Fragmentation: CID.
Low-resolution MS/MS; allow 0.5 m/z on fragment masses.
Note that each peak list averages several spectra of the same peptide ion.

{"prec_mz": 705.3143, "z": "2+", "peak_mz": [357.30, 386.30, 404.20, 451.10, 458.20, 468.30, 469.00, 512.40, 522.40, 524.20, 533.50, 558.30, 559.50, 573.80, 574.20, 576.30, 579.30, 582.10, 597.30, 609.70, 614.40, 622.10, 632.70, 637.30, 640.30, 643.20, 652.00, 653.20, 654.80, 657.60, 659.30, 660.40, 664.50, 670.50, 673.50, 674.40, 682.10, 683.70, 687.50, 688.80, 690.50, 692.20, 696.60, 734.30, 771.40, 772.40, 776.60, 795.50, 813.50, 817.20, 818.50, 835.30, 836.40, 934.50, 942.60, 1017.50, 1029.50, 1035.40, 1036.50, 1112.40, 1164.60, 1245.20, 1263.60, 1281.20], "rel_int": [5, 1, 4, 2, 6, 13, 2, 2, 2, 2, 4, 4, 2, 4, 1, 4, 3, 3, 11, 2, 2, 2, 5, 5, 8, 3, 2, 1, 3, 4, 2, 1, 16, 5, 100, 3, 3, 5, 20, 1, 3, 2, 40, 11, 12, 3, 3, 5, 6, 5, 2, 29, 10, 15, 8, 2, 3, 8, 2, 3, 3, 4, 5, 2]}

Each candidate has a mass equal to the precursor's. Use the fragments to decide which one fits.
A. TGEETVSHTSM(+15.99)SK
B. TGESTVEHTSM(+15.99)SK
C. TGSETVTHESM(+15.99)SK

Chosen: C (TGSETVTHESM(+15.99)SK).

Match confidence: very strong
Marked peaks:
  468.30 y4
  597.30 y5
  734.30 y6
  835.30 y7
  934.50 y8
  1035.40 y9
  1164.60 y10
  813.50 b8
  942.60 b9
  1029.50 b10
  1263.60 b12
  579.30 y5-H2O
  1017.50 y9-H2O
  357.30 b4-H2O
  458.20 b5-H2O
  795.50 b8-H2O
  696.60 parent-H2O++
  836.40 y7 isotope
  1036.50 y9 isotope